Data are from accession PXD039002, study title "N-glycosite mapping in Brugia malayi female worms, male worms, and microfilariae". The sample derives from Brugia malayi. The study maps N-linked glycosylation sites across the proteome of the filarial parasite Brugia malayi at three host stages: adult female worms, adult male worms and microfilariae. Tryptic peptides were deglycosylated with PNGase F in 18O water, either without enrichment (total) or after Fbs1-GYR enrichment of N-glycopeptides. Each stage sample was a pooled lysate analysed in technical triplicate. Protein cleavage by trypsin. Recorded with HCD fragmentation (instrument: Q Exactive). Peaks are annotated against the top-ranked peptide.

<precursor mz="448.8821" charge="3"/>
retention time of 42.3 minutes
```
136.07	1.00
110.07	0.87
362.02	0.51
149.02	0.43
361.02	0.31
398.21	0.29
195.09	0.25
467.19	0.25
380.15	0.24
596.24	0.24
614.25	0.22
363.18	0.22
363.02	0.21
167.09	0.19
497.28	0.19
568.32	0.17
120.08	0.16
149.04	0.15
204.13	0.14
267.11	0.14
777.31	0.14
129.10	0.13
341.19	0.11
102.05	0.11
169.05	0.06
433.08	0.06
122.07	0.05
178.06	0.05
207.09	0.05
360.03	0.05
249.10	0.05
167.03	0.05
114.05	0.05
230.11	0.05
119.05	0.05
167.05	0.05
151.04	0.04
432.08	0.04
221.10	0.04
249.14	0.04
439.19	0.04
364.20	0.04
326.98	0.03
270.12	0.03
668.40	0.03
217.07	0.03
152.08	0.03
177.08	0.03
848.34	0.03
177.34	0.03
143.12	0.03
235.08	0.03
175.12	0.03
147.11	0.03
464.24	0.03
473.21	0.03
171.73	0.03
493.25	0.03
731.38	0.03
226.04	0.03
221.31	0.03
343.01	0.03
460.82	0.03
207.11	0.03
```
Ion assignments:
m/z 102.05: imm. E
m/z 110.07: imm. H
m/z 114.05: b1+
m/z 120.08: imm. F
m/z 129.10: y1-H2O+
m/z 136.07: imm. Y
m/z 147.11: y1+
m/z 167.09: internal-GH-CO
m/z 195.09: internal-GH
m/z 204.13: y2+
m/z 249.10: internal-EH-H2O
m/z 249.14: y5++
m/z 267.11: internal-EH
m/z 341.19: y3+
m/z 380.15: b3+
m/z 398.21: y4+
m/z 439.19: a4+
m/z 467.19: b4+
m/z 497.28: y5+
m/z 568.32: y6+
m/z 596.24: b5-H2O+
m/z 614.25: b5+
m/z 731.38: y7+
m/z 777.31: b6+
m/z 848.34: b7+
Best candidate: (+42.01)-AEHSFYAVGHGK
Estimated probability: 0.99
Also possible: n/a
Calculated mass: 1343.6258 Da; Precursor error: -1.0 ppm; Share of listed intensity explained: 62%; Cleavages seen: 10 of 11; Source protein: ribonuclease H (Bm4580, A0A0H5RZT3); Neutral mass: 1343.624 Da